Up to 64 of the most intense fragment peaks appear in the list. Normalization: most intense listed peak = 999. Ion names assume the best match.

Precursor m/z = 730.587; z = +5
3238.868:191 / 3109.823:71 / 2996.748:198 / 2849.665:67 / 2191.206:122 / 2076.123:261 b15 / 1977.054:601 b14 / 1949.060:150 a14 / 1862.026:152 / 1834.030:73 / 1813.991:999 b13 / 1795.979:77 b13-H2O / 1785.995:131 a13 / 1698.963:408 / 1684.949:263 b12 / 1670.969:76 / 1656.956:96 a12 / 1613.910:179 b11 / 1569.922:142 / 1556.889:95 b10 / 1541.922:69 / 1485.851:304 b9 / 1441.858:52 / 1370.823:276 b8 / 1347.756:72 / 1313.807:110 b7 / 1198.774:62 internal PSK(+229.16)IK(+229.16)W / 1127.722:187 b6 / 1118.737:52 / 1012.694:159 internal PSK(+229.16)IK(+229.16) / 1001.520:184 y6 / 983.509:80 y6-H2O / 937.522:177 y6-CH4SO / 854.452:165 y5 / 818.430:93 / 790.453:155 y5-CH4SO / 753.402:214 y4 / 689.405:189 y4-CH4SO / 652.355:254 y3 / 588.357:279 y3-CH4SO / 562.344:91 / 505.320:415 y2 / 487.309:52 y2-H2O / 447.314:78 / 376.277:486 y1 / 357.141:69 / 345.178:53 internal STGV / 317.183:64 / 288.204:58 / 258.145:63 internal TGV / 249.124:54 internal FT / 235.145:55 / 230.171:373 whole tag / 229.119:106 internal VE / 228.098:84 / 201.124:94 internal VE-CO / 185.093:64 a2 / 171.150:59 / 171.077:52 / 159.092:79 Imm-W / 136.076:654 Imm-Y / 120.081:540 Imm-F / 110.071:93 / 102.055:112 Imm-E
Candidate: DPSK(+229.16)IK(+229.16)WGDAGAEYVVESTGVFTTM(+15.99)EK(+229.16) (confidence 99%)
Protein match: Glyceraldehyde-3-phosphate dehydrogenase (GAPDH, P04406)
Residues: 81-107
Organism: Homo sapiens
Neutral mass: 3647.899 Da

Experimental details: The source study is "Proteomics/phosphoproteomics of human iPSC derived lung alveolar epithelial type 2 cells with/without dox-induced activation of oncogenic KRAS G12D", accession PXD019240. Sample source (organism): Homo sapiens. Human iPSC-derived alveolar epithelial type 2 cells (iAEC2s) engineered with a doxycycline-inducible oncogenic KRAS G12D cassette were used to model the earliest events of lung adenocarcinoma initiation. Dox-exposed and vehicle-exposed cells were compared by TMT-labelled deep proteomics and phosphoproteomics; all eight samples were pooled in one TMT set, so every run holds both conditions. Conditions of this sample: strain: iPSC line with NKX2-1 GFP and SFTPC tdTomato reporters; material: iPSC-derived alveolar epithelial type 2 cells; genotype: doxycycline-inducible KRAS G12D in AAVS1; extract: whole proteome; tmt mix: doxycycline vs vehicle. Cleavage enzyme: trypsin. Mass spectrometer used: Q Exactive HF-X. Fragments with a clear isotope pattern were recalculated as singly charged ions.